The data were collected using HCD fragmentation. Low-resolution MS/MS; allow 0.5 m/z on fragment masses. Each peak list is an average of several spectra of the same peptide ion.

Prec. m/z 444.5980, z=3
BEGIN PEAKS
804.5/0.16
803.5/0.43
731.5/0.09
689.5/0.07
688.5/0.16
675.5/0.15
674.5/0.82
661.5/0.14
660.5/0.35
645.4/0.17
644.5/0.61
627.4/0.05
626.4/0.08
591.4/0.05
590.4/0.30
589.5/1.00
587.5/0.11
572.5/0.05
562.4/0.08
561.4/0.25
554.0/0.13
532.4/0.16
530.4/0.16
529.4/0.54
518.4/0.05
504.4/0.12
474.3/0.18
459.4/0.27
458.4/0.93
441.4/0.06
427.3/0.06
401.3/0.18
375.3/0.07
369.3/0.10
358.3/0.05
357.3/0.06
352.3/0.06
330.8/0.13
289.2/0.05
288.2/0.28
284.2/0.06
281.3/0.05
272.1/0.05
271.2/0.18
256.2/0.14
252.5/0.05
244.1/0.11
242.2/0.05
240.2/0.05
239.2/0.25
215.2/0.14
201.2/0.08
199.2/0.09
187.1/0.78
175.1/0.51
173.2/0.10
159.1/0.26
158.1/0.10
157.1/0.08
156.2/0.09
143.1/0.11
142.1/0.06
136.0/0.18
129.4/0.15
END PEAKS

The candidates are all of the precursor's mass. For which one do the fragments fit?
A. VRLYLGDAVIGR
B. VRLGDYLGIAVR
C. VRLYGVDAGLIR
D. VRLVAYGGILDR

Option C, VRLYGVDAGLIR. Matched b and y ions stand at 6 for A, 8 for B, 13 for C and 3 for D.

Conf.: secure
Fragment assignments: {"Imm-Y": 136.0, "y1": 175.1, "y3++": 201.2, "b2-NH3": 239.2, "b2": 256.2, "y2-NH3": 271.2, "y2": 288.2, "b3-NH3": 352.3, "b3": 369.3, "y3": 401.3, "y4-NH3": 441.4, "y4": 458.4, "y4 isotope": 459.4, "a4": 504.4, "y5": 529.4, "y5 isotope": 530.4, "b4": 532.4, "a5": 561.4, "b5-NH3": 572.5, "b5": 589.5, "b5 isotope": 590.4, "y6-H2O": 626.4, "y6": 644.5, "y6 isotope": 645.4, "b6": 688.5, "b6 isotope": 689.5, "b7": 803.5, "b7 isotope": 804.5}